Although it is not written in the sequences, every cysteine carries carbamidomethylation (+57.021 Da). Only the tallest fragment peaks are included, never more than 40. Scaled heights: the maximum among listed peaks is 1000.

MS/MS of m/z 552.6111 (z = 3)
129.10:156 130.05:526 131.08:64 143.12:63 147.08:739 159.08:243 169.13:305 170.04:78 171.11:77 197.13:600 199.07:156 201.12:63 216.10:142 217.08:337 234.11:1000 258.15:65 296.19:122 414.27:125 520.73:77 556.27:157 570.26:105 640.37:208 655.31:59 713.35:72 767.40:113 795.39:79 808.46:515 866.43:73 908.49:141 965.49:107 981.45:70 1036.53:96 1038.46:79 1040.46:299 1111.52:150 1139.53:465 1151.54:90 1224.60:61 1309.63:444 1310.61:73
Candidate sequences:
  TGN[Deamidated]AGPRPACGVIGISQ, probability 0.85
Elemental formula: C68H114N22O24S
Monoisotopic mass: 1654.8097 Da
Matched intensity: 57%
Source protein: Superoxide dismutase [Cu-Zn] (SMACR_05035, A0A8S9A5J0)
Position in protein: 138-154
Measured neutral mass: 1654.811 Da
What each peak is: y2 = 234.11; y1 = 147.08; y1-NH3 = 130.05; b12 = 1139.53; b14 = 1309.63; y2-NH3 = 217.08; b11 = 1040.46; b2 = 159.08; y2-H2O = 216.10; b12^2+ = 570.26; b11^2+ = 520.73; internal IG = 171.11; internal GIS = 258.15; a2 = 131.08; internal IS = 201.12; internal IG-CO = 143.12; b7 = 655.31

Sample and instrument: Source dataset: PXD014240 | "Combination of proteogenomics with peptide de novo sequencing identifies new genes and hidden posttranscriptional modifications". The sample was prepared from Sordaria macrospora. Experimental condition: strain: R19027 (wild type); genotype: wild type; genome: PRJNA391581; material: mycelium; time: 7 days; medium: BMM liquid medium; method: trypsin digestion, pH 8. enzyme=trypsin.